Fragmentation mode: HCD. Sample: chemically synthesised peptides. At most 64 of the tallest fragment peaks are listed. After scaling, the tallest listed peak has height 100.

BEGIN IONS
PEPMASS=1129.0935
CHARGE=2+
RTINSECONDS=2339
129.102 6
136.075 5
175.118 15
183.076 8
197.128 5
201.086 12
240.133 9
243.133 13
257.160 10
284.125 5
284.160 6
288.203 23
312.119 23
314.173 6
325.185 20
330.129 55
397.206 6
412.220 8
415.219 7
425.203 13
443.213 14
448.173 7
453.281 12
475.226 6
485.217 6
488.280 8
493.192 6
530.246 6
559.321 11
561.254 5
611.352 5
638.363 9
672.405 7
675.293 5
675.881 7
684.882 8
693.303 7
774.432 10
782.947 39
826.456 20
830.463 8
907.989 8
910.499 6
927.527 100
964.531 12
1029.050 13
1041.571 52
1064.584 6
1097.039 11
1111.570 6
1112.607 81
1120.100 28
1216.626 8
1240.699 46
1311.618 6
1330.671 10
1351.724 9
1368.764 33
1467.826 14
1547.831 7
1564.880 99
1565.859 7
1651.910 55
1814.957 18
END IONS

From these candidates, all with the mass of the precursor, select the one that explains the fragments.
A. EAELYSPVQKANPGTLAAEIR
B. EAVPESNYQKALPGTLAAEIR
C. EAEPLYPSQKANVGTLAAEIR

Candidate A.

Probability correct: 99%
Ion assignments: Y immonium 136.075 | y1+ 175.118 | b2-H2O+ 183.076 | int(PV) 197.128 | b2+ 201.086 | int(EL) 243.133 | int(QK) 257.160 | int(SPV) 284.160 | y2+ 288.203 | b3-H2O+ 312.119 | int(AEL) 314.173 | int(PVQ) 325.185 | b3+ 330.129 | int(SPVQ) 412.220 | a4+ 415.219 | b4-H2O+ 425.203 | b4+ 443.213 | int(PVQK) 453.281 | y4+ 488.280 | y5+ 559.321 | int(PVQKAN) 638.363 | y6+ 672.405 | b6-H2O+ 675.293 | y13-H2O++ 675.881 | y13++ 684.882 | b6+ 693.303 | y15-NH3++ 774.432 | y15++ 782.947 | y16++ 826.456 | y8+ 830.463 | y17++ 907.989 | y9-NH3+ 910.499 | y9+ 927.527 | y18++ 964.531 | y19++ 1029.050 | y10+ 1041.571 | y20++ 1064.584 | y11+ 1112.607 | parent-H2O++ 1120.100 | b11+ 1216.626 | y12+ 1240.699 | b12+ 1330.671 | y13-NH3+ 1351.724 | y13+ 1368.764 | y14+ 1467.826 | y15-NH3+ 1547.831 | y15+ 1564.880 | y16+ 1651.910 | y17+ 1814.957